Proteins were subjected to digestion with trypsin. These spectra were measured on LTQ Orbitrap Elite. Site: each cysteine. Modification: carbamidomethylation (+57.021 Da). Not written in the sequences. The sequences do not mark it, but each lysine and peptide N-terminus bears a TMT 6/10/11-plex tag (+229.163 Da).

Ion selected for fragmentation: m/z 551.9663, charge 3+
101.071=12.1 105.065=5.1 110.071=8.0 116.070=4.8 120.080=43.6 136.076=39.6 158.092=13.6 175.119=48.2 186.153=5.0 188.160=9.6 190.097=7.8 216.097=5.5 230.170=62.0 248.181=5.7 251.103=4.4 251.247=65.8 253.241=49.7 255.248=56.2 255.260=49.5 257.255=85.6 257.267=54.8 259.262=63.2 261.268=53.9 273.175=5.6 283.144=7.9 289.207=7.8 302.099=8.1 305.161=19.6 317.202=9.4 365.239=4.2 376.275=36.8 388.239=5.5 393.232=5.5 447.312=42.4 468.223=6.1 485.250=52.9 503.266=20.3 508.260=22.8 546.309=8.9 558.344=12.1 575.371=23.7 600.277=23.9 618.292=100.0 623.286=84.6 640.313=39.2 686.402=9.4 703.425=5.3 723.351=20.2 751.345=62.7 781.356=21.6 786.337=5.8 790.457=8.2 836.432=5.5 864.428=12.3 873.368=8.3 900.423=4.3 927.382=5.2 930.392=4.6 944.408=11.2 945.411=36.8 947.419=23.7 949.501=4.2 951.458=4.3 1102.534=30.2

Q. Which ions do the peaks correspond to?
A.
y1 +K: 376.275
y2 +A: 447.312
y3 +Q: 575.371
y4 +Q: 703.425
y5 +S: 790.457
b1 +Y: 393.232
b2 +D: 508.260
b3 +D: 623.286
b4 +Q: 751.345
b5 +L: 864.428
b6 +S: 951.458
y3-NH3: 558.344
y4-NH3: 686.402
a1: 365.239
a4: 723.351
a5: 836.432
Imm-Q: 101.071
Imm-Y: 136.076
cleaved tag: 230.170

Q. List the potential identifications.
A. YDDQLSQQAK
How sure: confident, 99%

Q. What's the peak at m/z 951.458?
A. At m/z 951.458 the ion is b6, which denotes the first 6 residues (YDDQLS), charge 1+.